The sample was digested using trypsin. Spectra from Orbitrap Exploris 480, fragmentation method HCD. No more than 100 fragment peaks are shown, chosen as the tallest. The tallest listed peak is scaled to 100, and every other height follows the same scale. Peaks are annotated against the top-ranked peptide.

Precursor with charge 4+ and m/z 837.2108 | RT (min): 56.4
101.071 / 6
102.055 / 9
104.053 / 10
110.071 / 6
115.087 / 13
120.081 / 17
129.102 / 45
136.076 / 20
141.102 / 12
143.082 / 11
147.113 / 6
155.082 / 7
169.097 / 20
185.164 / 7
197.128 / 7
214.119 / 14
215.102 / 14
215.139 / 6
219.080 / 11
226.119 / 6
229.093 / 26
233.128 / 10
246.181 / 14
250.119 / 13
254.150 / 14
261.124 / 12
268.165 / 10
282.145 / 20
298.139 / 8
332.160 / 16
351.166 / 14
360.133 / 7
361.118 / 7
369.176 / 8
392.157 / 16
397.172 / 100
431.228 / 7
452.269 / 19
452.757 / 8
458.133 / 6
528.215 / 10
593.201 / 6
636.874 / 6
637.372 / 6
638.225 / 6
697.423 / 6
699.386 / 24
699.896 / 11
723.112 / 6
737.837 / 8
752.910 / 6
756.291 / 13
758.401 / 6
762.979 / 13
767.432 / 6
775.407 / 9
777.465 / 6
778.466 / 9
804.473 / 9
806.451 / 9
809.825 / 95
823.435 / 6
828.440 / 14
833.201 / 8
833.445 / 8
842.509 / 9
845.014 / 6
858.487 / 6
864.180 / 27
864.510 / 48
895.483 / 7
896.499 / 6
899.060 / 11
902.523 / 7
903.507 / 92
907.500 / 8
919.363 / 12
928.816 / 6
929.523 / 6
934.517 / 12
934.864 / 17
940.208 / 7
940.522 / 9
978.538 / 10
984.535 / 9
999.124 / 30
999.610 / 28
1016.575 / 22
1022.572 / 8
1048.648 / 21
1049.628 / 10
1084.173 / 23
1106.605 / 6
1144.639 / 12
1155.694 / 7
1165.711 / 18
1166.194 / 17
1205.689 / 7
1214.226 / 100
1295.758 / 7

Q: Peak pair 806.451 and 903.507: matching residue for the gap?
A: Difference 97.056, in line with proline (P) (residue mass 97.053).

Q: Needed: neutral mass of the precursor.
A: Computed: 3344.814 Da. Method: (m/z − 1.00728) × 4.

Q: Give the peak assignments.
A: immonium Q at 101.071, immonium E at 102.055, immonium M at 104.053, immonium F at 120.081, y1-H2O at 129.102, immonium Y at 136.076, y1 at 147.113, a2 at 155.082, internal VD at 215.102, internal NN at 229.093, internal YP-CO at 233.128, a3 at 254.150, internal YP at 261.124, internal LPG at 268.165, b3 at 282.145, internal PYA at 332.160, internal MNN at 360.133, internal DMN at 361.118, a4 at 369.176, internal NNY at 392.157, b4 at 397.172, internal PYAV at 431.228, b5 at 528.215, y11(2+) at 636.874, y11(2+) iso1 at 637.372, y20(3+) at 723.112, b7 at 756.291, y21(3+) at 777.465, y14(2+) at 778.466, y7 at 806.451, y22(3+) at 809.825, y15(2+) at 842.509, y23(3+) at 864.180, y23(3+) iso1 at 864.510, y16(2+) at 899.060, y8 at 903.507, b8 at 919.363, y25(3+) at 940.208, y18(2+) at 999.124, y9 at 1016.575, y19(2+) at 1048.648, y20(2+) at 1084.173, y10 at 1144.639, y21(2+) at 1165.711, y22(2+) at 1214.226, y23(2+) at 1295.758

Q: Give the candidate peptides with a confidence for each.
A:
1) [-17.0265]-QAVDMNNYPYAVSLLKALVKQLPGFLEGRK [high]

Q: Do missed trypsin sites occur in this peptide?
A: 3 missed: after K16, K20 and R29.

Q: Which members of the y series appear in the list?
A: y1, y7, y8, y9, y10, y11, y14, y15, y16, y18, y19, y20, y21, y22, y23 and y25.

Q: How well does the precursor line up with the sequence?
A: With a calculated m/z of 837.2062, the error comes to +5.6 ppm.